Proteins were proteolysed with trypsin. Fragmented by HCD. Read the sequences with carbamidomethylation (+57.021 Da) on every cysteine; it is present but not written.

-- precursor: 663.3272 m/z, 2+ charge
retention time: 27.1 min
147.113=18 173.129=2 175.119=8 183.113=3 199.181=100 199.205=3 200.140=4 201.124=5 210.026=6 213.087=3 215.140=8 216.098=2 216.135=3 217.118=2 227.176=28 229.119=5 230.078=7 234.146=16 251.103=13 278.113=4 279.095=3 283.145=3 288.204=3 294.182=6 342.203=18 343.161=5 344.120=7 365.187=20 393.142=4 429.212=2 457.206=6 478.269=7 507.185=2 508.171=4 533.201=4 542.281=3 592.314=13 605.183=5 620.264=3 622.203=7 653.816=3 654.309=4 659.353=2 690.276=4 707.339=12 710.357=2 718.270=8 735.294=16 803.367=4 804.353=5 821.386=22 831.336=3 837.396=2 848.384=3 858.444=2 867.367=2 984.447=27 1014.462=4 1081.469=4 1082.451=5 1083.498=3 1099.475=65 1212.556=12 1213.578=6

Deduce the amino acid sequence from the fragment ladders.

The precursor's neutral mass is 1324.640 Da, given m/z 663.3272 and charge 2+.

y series read C-terminus first; origin at water plus a proton (19.018):
y1 147.113: +128.095 = K
y2 234.146: +87.033 = S
y3 365.187: +131.041 = M
y4 478.269: +113.082 = L/I
y5 592.314: +114.045 = N
y6 707.339: +115.025 = D
y7 821.386: +114.047 = N
y8 984.447: +163.061 = Y
y9 1099.475: +115.028 = D
y10 1212.556: +113.081 = L/I
What remains between the final y ion and the whole peptide (MH+)? 113.09 = L/I

b series, read from the N-terminus, starting from a proton (1.007):
b2 227.176: +226.169 = tentatively L/I + L/I
b3 342.203: +115.027 = D
b? 848.384: +506.181 = an unread stretch

Matched peptide: LLDYNDNIMSK. Calculated mass: 1324.633 Da. Note that the steps do not separate L from I.

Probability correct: 99%
Fragment matches:
y1	147.11
a2	199.18
LD-CO internal	201.12
y2-H2O	216.14
y2-NH3	217.12
b2	227.18
LD internal	229.12
ND internal	230.08
y2	234.15
YN internal	278.11
b3	342.20
DNI internal	343.16
NDN internal	344.12
y3	365.19
DYN internal	393.14
NDNI internal	457.21
y4	478.27
YNDN internal	507.19
DYND internal	508.17
y5	592.31
y6	707.34
y7-H2O	803.37
y7-NH3	804.35
y7	821.39
b7	848.38
y8	984.45
y9-H2O	1081.47
y9-NH3	1082.45
y9	1099.48
y10	1212.56